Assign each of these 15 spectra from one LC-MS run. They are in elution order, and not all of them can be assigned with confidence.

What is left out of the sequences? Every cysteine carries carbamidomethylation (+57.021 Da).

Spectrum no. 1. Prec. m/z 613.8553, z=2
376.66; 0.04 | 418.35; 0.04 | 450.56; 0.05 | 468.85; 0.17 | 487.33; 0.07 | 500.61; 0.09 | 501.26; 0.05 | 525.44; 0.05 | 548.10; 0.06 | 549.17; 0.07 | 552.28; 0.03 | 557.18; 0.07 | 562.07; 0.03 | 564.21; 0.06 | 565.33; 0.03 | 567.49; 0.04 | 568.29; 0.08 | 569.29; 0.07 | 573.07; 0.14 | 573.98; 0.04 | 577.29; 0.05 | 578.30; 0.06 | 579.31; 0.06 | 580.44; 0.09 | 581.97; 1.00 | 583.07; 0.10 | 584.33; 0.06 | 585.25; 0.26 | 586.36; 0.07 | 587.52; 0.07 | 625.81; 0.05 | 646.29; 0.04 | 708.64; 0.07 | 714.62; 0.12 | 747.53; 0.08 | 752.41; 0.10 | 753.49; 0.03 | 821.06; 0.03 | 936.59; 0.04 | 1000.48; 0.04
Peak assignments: 487.33 y4+ | 752.41 y6+ +HQ | 1000.48 y8+ +TM(+15.99) | 500.61 y8++ | 584.33 a5+ | 753.49 y6+ 13C
Top hit: ILTM(+15.99)HQAIKR (good)
Monoisotopic mass: 1225.6965 Da; Error: -0.4 ppm; Intensity explained: 10%; Bonds covered: 3 of 9; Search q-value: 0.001; Protein: Short-chain dehydrogenase (TCDM_14510, V5B6S6); Location: 293-302; Precursor neutral mass: 1225.696 Da

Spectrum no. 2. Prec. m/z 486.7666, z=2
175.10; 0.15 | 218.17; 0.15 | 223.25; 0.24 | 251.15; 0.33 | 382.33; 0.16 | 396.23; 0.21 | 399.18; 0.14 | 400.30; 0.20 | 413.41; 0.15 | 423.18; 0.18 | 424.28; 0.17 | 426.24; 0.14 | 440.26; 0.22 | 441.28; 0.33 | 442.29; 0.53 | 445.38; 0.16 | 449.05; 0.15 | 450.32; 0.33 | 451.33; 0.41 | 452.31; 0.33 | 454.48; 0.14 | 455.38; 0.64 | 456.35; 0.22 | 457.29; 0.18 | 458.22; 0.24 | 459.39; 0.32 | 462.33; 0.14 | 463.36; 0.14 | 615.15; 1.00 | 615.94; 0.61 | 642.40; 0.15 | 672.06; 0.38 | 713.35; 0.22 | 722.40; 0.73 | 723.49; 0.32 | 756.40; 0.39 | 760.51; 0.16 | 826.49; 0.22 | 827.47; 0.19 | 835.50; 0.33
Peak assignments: 445.38 y4+ | 722.40 y6+ +YN | 835.50 y7+ +L | 251.15 b2+ +HL | 642.40 b5+ +YNN | 713.35 b6+ +A | 826.49 b7+ +I | 396.23 b3-H2O+ | 223.25 a2+ or y4++ | 723.49 y6+ 13C
Top hit: HLYNNAIK (firm)
Monoisotopic mass: 971.5189 Da; Error: -0.2 ppm; Intensity explained: 26%; Bonds covered: 6 of 7; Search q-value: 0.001; Protein: RNA-binding protein (TCDM_00524, V5BSB1); Location: 108-115; Precursor neutral mass: 971.519 Da

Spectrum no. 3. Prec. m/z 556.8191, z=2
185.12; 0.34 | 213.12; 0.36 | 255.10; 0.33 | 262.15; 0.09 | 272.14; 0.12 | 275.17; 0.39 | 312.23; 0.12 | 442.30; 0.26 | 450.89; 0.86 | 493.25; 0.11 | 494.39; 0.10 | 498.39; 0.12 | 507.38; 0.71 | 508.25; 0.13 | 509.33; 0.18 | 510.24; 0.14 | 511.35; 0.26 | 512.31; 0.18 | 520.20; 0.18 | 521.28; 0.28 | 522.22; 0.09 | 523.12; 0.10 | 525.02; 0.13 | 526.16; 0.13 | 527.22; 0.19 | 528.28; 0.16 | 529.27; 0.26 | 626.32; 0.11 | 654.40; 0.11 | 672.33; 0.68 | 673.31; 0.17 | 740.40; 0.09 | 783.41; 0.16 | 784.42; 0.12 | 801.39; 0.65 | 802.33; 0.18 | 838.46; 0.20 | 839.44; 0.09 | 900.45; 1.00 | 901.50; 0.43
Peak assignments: 275.17 y2+ +KK | 672.33 y6+ | 801.39 y7+ +E | 900.45 y8+ +V | 450.89 y8++ | 507.38 y9++ +L | 213.12 b2+ +VL | 312.23 b3+ +V | 838.46 b8+ | 783.41 y7-H2O+ | 185.12 a2+ | 673.31 y6+ 13C | 802.33 y7+ 13C | 839.44 b8+ 13C | 901.50 y8+ 13C
Top hit: VLVENPADKK (firm)
Monoisotopic mass: 1111.6237 Da; Error: -0.1 ppm; Intensity explained: 62%; Bonds covered: 5 of 9; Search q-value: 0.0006; Protein: 60S ribosomal protein L14 (TCDM_13818, V5D9P7); Location: 36-45; Precursor neutral mass: 1111.624 Da

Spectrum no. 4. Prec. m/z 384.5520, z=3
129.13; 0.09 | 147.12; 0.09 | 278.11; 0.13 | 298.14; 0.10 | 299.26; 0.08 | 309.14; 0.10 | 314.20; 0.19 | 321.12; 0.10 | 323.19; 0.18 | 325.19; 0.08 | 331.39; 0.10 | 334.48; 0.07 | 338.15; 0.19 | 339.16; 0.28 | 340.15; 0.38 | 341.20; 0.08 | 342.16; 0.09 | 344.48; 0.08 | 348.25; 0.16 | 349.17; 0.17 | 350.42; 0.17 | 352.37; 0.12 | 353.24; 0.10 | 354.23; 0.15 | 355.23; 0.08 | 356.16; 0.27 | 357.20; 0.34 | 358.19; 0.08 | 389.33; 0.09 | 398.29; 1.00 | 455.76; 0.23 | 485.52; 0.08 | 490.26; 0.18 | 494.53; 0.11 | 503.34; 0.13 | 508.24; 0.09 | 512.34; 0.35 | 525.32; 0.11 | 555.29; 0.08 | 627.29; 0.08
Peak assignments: 147.12 y1+ +K | 490.26 y4+ +LTE | 627.29 y5+ +H | 314.20 y5++ | 398.29 y7++ +PA | 455.76 y8++ +D | 512.34 y9++ +L | 357.20 b3+ +KLD | 525.32 b5+ +PA | 129.13 y1-H2O+ | 339.16 b3-H2O+ | 340.15 b3-NH3+ | 503.34 b9++ or y9-H2O++ | 358.19 b3+ 13C
Top hit: KLDPAHLTEK (firm)
Monoisotopic mass: 1150.6346 Da; Error: -0.4 ppm; Intensity explained: 54%; Bonds covered: 6 of 9; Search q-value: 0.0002; Protein: Transaldolase (TCDM_08056, V5BHK0); Location: 274-283; Precursor neutral mass: 1150.634 Da

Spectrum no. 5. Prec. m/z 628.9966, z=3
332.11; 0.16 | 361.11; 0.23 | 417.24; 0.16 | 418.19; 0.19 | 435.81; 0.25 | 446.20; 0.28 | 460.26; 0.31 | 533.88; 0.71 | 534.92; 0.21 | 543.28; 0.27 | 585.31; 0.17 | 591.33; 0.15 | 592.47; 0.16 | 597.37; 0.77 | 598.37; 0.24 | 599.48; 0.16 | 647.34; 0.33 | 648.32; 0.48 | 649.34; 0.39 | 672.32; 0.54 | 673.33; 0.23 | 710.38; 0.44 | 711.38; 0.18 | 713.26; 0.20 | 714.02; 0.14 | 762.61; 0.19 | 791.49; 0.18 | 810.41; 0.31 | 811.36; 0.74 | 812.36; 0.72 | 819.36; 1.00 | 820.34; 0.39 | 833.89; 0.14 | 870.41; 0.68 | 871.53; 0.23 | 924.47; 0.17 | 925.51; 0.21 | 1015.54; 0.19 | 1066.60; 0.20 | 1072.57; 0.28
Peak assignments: 361.11 y3+ +VSR | 460.26 y4+ +V | 597.37 y5+ +H | 710.38 y6+ +I | 870.41 y7+ +C | 435.81 y7++ | 1066.60 y9+ +PV | 533.88 y9++ | 543.28 b5+ | 672.32 b6+ +E | 819.36 b7+ +F | 1015.54 b9+ +PV | 713.26 b12++ +CIH | 598.37 y5+ 13C | 673.33 b6+ 13C | 711.38 y6+ 13C | 820.34 b7+ 13C | 871.53 y7+ 13C
Top hit: RATVDEFPVCIHVVSR (firm)
Monoisotopic mass: 1883.9676 Da; Error: +0.2 ppm; Intensity explained: 54%; Bonds covered: 8 of 15; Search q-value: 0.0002; Precursor neutral mass: 1883.968 Da

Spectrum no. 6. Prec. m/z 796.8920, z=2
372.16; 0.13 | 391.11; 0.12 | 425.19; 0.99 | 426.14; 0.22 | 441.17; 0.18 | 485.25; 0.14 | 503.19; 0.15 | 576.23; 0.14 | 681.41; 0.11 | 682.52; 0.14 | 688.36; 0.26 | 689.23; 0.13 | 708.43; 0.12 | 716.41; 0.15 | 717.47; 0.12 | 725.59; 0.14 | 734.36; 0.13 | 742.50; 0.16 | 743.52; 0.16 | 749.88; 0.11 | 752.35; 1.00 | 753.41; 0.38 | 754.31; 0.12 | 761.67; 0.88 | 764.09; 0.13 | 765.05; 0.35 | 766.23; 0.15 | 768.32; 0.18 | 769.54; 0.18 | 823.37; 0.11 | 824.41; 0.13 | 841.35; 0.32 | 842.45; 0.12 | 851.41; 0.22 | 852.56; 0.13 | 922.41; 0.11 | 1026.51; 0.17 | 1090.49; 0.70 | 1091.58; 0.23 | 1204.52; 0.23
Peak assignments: 391.11 y3+ +PM(+15.99)K | 752.35 y6+ +PYT | 851.41 y7+ +V | 922.41 y8+ +A | 1090.49 y10+ +PA | 1204.52 y11+ +N | 503.19 b5+ | 841.35 b9+ | 734.36 y6-H2O+ | 485.25 b5-H2O+ | 823.37 b9-H2O+ | 824.41 b9-NH3+ | 753.41 y6+ 13C | 842.45 b9+ 13C | 852.56 y7+ 13C | 1091.58 y10+ 13C
Top hit: SPGFNPAAVPYTPM(+15.99)K (firm)
Monoisotopic mass: 1591.7705 Da; Error: -0.6 ppm; Intensity explained: 44%; Bonds covered: 6 of 14; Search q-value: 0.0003; Protein: LsmAD domain-containing protein (TCDM_03319, V5DKQ2); Location: 290-304; Precursor neutral mass: 1591.769 Da

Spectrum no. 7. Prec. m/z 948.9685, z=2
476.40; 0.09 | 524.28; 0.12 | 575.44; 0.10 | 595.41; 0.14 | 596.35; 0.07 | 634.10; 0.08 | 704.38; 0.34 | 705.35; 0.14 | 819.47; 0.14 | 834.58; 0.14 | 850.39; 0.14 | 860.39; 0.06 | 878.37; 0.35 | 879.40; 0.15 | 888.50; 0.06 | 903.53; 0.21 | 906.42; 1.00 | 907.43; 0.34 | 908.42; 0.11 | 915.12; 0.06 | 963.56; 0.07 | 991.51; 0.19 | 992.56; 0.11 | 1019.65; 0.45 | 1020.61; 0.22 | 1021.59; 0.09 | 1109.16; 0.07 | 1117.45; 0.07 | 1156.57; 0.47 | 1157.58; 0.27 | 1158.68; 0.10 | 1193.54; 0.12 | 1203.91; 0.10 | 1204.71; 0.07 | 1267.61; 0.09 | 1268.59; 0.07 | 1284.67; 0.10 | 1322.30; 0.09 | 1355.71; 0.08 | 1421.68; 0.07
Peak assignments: 476.40 y4+ | 575.44 y5+ +V | 704.38 y6+ +E | 819.47 y7+ +D | 906.42 y8+ +S | 1019.65 y9+ +I | 1156.57 y10+ +H | 1284.67 y11+ +Q | 1355.71 y12+ +A | 878.37 b8+ | 991.51 b9+ +I | 1193.54 b11+ +SD | 1421.68 b13+ +EV | 888.50 y8-H2O+ | 1267.61 y11-NH3+ | 524.28 b5-H2O+ | 595.41 b6-H2O+ | 860.39 b8-H2O+ | 963.56 a9+ | 850.39 a8+ or y15++ | 705.35 y6+ 13C | 879.40 b8+ 13C | 907.43 y8+ 13C | 992.56 b9+ 13C | 1020.61 y9+ 13C | 1157.58 y10+ 13C | 1268.59 y11-NH3+ 13C
Top hit: (-17.03)-QSLETAQHISDEVSTIR (firm)
Monoisotopic mass: 1895.9225 Da; Error: -0.0 ppm; Intensity explained: 81%; Bonds covered: 9 of 16; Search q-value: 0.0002; Protein: Flagellar attachment zone protein 1 conserved domain-containing protein (TCDM_00046, V5BXV4); Location: 564-580; Precursor neutral mass: 1895.922 Da

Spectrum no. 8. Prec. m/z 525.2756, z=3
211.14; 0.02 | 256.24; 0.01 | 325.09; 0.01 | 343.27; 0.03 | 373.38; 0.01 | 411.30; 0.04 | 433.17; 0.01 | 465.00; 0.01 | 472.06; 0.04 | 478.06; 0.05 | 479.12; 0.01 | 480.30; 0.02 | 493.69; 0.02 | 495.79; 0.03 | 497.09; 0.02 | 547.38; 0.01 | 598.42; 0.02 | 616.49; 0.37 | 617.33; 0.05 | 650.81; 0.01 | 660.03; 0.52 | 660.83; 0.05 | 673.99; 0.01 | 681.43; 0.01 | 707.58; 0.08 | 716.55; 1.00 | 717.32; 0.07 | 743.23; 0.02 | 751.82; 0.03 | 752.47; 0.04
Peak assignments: 616.49 y10++ | 660.03 y11++ +S | 343.27 b4+ | 707.58 y12-H2O++ | 716.55 y12++ or b7+
Top hit: AALSPYILFGNDHR (good)
Monoisotopic mass: 1572.8049 Da; Error: +0.1 ppm; Intensity explained: 77%; Bonds covered: 2 of 13; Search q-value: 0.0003; Protein: High mobility group protein (TCDM_04259, V5B1M8); Location: 117-130; Precursor neutral mass: 1572.805 Da

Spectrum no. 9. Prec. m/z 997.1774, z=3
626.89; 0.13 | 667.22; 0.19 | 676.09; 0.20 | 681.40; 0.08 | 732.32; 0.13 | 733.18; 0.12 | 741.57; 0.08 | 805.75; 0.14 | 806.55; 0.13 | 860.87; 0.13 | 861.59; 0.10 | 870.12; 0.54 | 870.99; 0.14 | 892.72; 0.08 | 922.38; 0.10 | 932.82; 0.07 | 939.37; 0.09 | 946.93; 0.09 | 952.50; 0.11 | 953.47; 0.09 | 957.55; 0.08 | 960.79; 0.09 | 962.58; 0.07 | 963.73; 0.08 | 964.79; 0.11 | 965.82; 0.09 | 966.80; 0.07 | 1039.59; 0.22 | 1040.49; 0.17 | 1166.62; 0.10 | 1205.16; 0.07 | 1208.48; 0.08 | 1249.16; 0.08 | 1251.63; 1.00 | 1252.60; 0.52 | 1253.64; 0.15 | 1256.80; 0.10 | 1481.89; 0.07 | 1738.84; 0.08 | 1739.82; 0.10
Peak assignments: 1039.59 y9+ | 1251.63 y11+ +PD | 952.50 b8+ | 1166.62 b10+ +TL | 1481.89 b13+ +TTI | 741.57 b13++ | 805.75 b14++ +E | 1738.84 b15+ +Q | 870.12 b15++ | 1256.80 b22++ | 732.32 b13-H2O++ | 860.87 b15-H2O++ | 1040.49 y9+ 13C | 1252.60 y11+ 13C | 1739.82 b15+ 13C
Top hit: LFDRPPPETLTTIEQPDPYTTVTTTR (good)
Monoisotopic mass: 2988.5080 Da; Error: +0.8 ppm; Intensity explained: 58%; Bonds covered: 7 of 25; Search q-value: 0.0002; Protein: Flagellar radial spoke component (TCDM_07764, V5BDZ5); Location: 146-171; Precursor neutral mass: 2988.510 Da

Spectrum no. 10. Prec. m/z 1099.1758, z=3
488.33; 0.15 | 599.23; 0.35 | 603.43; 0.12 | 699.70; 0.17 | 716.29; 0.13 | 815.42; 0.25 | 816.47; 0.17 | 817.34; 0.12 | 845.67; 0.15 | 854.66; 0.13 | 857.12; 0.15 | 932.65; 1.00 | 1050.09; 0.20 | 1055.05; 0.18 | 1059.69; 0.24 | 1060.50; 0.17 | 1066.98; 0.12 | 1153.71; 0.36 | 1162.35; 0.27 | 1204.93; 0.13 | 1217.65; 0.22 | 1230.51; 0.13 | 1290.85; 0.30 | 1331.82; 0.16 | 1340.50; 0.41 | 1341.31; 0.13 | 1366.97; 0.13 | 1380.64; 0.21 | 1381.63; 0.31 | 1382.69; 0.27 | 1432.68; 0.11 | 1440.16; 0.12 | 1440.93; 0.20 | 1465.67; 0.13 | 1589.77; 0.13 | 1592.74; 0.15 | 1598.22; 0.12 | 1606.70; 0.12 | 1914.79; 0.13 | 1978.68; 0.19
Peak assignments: 488.33 y4+ | 603.43 y5+ +D | 1380.64 y11+ | 854.66 y14++ +PDD | 932.65 y15++ +R | 1162.35 y19++ | 1290.85 y21++ +EQ | 1340.50 y22++ +V | 1440.16 y24++ +TV | 716.29 b7+ | 1432.68 b13+ | 1592.74 y13-H2O+ | 599.23 b6-H2O+ | 845.67 y14-H2O++ or b8+
Top hit: (+42.01)-SSEATVVEQQPAYRPDDPEFYLQDQGQR (good)
Monoisotopic mass: 3294.5065 Da; Error: -0.3 ppm; Intensity explained: 44%; Bonds covered: 9 of 27; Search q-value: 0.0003; Protein: ADP/ATP translocase (TCDM_05432, V5BEB6); Location: 2-29; Precursor neutral mass: 3294.506 Da

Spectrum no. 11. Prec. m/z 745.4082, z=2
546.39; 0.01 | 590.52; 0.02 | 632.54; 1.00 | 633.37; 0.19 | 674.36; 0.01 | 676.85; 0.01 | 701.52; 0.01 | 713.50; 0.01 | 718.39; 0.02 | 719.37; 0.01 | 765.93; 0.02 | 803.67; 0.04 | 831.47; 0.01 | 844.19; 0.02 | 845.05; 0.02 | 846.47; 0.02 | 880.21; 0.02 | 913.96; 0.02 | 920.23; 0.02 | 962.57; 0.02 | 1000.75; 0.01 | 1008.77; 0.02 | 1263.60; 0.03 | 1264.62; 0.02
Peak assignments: 590.52 y6+ | 1263.60 y12+ | 632.54 y12++ | 1264.62 y12+ 13C
Top hit: IIPGFMIQGGDITK (good)
Monoisotopic mass: 1488.8010 Da; Error: +0.5 ppm; Intensity explained: 68%; Bonds covered: 2 of 13; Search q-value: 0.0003; Precursor neutral mass: 1488.802 Da

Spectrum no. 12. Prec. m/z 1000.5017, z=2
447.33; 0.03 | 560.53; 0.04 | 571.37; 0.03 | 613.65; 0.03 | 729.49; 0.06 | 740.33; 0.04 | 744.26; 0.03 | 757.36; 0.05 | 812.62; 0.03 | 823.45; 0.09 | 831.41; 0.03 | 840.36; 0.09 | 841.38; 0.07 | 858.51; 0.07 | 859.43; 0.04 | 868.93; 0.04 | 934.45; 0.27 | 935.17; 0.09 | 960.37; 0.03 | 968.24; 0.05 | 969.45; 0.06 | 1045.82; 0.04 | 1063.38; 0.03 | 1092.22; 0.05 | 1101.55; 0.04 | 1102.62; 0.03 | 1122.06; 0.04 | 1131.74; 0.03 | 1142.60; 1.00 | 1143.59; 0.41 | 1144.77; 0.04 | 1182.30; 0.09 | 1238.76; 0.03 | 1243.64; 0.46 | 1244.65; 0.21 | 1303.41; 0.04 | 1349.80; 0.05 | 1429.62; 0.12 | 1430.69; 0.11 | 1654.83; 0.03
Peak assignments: 447.33 y5+ | 560.53 y6+ +L | 1142.60 y11+ | 1243.64 y12+ +T | 1429.62 y13+ +W | 571.37 b5+ | 757.36 b6+ +W | 858.51 b7+ +T | 1654.83 b14+ | 740.33 b6-NH3+ | 840.36 b7-H2O+ | 729.49 a6+ | 859.43 b7+ 13C | 1143.59 y11+ 13C | 1244.65 y12+ 13C | 1430.69 y13+ 13C
Top hit: VLNDEWTPENEILTAAGK (good)
Monoisotopic mass: 1998.9898 Da; Error: -0.5 ppm; Intensity explained: 68%; Bonds covered: 6 of 17; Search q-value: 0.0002; Protein: Fatty acyl CoA synthetase 2 (TCDM_06209, V5AX22); Location: 663-680; Precursor neutral mass: 1998.989 Da

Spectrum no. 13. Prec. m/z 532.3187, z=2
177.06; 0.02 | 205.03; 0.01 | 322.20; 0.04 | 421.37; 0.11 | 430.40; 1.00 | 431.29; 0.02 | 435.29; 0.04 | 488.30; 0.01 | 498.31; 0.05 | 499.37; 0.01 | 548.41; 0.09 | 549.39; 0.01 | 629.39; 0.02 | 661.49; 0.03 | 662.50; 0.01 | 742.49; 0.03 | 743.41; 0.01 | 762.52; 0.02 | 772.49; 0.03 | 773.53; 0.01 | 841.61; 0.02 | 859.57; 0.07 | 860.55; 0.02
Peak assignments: 322.20 y2+ +FR | 435.29 y3+ +L | 548.41 y4+ +I | 661.49 y5+ +I | 859.57 y7+ +PT | 430.40 y7++ | 629.39 b6+ | 742.49 b7+ +L | 841.61 y7-H2O+ | 421.37 y7-H2O++ | 498.31 b5-H2O+ | 499.37 b5-H2O+ 13C | 549.39 y4+ 13C | 662.50 y5+ 13C | 743.41 b7+ 13C | 860.55 y7+ 13C
Top hit: GFPTIILFR (firm)
Monoisotopic mass: 1062.6226 Da; Error: +0.2 ppm; Intensity explained: 93%; Bonds covered: 5 of 8; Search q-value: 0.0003; Protein: Protein disulfide isomerase (TCDM_05990, V5BHP7); Location: 20-28; Precursor neutral mass: 1062.623 Da

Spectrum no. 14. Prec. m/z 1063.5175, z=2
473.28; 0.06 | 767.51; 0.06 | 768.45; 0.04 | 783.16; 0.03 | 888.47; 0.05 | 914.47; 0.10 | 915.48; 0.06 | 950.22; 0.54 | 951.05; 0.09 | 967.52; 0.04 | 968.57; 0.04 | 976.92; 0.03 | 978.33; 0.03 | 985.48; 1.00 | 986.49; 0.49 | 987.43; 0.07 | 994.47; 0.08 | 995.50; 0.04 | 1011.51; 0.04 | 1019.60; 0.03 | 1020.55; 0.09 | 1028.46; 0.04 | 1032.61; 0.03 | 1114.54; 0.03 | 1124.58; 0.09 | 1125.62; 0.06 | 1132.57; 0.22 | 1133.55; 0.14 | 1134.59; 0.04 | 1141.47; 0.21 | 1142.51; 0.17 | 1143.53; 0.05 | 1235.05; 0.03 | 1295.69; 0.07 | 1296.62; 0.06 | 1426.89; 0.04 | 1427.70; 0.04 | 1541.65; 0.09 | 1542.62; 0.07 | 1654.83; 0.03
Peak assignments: 888.47 y8+ | 985.48 y9+ +P | 1132.57 y10+ +F | 1295.69 y11+ +Y | 1541.65 y13+ +DM | 1654.83 y14+ +I | 950.22 y16++ +PF | 994.47 b8+ | 1141.47 b9+ +F | 967.52 y9-H2O+ | 968.57 y9-NH3+ | 1114.54 y10-H2O+ | 1124.58 b9-NH3+ | 986.49 y9+ 13C | 995.50 b8+ 13C | 1125.62 b9-NH3+ 13C | 1133.55 y10+ 13C | 1142.51 b9+ 13C | 1296.62 y11+ 13C | 1542.62 y13+ 13C
Top hit: NIPFIDMYFPPNQDSISK (good)
Monoisotopic mass: 2125.0190 Da; Error: +0.7 ppm; Intensity explained: 78%; Bonds covered: 7 of 17; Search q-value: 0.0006; Protein: Calpain cysteine peptidase (TCDM_09422, V5BA05); Location: 200-217; Precursor neutral mass: 2125.020 Da

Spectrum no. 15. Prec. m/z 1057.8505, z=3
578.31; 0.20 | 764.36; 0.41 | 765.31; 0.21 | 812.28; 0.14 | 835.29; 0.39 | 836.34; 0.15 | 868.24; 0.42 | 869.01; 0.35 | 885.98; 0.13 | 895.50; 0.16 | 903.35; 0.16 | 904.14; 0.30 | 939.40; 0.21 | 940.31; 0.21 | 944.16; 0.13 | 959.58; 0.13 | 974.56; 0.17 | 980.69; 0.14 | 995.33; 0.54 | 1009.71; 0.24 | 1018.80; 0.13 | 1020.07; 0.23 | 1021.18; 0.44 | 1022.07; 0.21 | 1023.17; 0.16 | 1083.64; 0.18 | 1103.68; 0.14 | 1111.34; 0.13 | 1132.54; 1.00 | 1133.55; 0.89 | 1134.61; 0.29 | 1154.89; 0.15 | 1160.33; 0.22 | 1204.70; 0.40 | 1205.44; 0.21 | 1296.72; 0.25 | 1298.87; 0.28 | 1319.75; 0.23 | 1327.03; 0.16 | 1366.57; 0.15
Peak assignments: 578.31 y4+ | 764.36 y5+ +W | 835.29 y6+ +A | 1132.54 y9+ +PSL | 1366.57 y11+ +AY | 868.24 b17++ | 903.35 b18++ +A | 1204.70 b24++ | 1160.33 b23-H2O++ | 765.31 y5+ 13C | 836.34 y6+ 13C | 1133.55 y9+ 13C
Top hit: LAGLAVGNGLTDPYTQYAAYPSLAWGWCR (tentative)
Precursor neutral mass: 3170.530 Da

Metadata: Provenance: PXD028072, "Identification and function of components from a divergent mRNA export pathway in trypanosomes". The sample was obtained from Trypanosoma cruzi Dm28c. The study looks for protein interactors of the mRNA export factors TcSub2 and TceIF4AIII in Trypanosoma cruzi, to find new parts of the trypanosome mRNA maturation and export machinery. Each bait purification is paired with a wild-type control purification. Sample conditions: strain: Dm28c; genotype: wild type. Protein cleavage by trypsin. For these measurements the instrument was LTQ Orbitrap XL ETD. Fragments were measured at unit resolution, so match them within 0.5 m/z.